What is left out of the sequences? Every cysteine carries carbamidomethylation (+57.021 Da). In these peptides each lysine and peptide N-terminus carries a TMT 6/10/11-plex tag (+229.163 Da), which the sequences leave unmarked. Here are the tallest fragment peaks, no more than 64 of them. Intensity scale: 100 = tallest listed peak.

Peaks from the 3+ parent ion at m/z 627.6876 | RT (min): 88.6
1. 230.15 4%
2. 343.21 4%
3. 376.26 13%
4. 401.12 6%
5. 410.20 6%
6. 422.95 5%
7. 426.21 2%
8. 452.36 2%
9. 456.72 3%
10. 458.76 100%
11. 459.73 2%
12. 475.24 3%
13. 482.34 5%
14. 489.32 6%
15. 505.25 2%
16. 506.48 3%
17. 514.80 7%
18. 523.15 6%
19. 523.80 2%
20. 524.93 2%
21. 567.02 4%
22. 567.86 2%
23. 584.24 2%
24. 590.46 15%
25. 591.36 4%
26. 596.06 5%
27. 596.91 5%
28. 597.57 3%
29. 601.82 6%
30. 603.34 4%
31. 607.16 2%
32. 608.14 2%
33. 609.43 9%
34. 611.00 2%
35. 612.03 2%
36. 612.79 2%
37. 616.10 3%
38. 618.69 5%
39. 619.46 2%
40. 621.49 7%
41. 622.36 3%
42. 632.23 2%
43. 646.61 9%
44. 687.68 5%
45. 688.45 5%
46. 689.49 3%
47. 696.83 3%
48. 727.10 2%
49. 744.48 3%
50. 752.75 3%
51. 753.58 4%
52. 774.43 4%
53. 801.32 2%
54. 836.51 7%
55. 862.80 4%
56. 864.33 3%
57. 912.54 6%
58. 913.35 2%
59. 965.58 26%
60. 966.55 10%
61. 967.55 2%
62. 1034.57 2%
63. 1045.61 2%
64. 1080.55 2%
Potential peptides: {"RTNAEN(deam)EFVTIK": "confident"}
Mods: deamidation on N6; Elemental formula: C77[13C]8H139N19[15N]2O26; Mass error: +0.0 ppm; Explained intensity: 53%; Bonds covered: 6 of 11; Source protein: Keratin, type II cytoskeletal 1 (KRT1, P04264); Taxon: Homo sapiens; Residues the ladder does not order: R1-E5, F8-V9
Peak assignments: 376.26 -> y1, 458.76 -> b6²⁺, 489.32 -> y2, 590.46 -> y3, 591.36 -> y3 iso1, 646.61 -> b9²⁺, 696.83 -> b10²⁺, 753.58 -> b11²⁺, 836.51 -> y5, 965.58 -> y6, 966.55 -> y6 iso1, 1045.61 -> b7, 1080.55 -> y7

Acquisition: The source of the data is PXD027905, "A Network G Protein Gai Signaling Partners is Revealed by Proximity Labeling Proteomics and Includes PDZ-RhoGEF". Derived from Homo sapiens. The peptides come from proteins digested with trypsin. MS instrument: Orbitrap Fusion | fragmentation: CID. Expect fragment mass errors of up to 0.5 m/z.